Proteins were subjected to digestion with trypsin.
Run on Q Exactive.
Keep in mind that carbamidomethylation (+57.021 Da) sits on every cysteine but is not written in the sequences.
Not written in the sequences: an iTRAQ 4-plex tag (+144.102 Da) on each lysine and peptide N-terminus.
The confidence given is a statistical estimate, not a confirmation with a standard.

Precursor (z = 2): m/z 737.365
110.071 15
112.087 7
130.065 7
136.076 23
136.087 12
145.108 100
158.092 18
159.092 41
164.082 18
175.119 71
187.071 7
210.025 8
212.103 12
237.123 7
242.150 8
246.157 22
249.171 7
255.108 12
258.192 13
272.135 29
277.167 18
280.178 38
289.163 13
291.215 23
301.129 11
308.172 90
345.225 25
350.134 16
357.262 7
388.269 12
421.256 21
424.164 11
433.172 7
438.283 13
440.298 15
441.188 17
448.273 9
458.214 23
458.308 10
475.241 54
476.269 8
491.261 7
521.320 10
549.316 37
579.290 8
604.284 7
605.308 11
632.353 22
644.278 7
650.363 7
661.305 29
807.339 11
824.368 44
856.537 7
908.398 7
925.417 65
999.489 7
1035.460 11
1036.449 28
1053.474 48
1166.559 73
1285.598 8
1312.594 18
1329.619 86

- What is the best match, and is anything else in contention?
  YLQTYGEWNR (confidence 99%)

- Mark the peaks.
  175.119 = y1+; 289.163 = y2+; 475.241 = y3+; 604.284 = y4+; 661.305 = y5+; 824.368 = y6+; 925.417 = y7+; 1053.474 = y8+; 1166.559 = y9+; 308.172 = b1+; 421.256 = b2+; 549.316 = b3+; 650.363 = b4+; 999.489 = b7+; 158.092 = y1-NH3+; 272.135 = y2-NH3+; 458.214 = y3-NH3+; 644.278 = y5-NH3+; 807.339 = y6-NH3+; 908.398 = y7-NH3+; 1035.460 = y8-H2O+; 1036.449 = y8-NH3+; 632.353 = b4-H2O+; 280.178 = a1+; 521.320 = a3+; 187.071 = int GE; 242.150 = int LQ; 301.129 = int WN; 350.134 = int YGE; 112.087 = imm R-NH3; 136.076 = imm Y; 159.092 = imm W; 145.108 = intact tag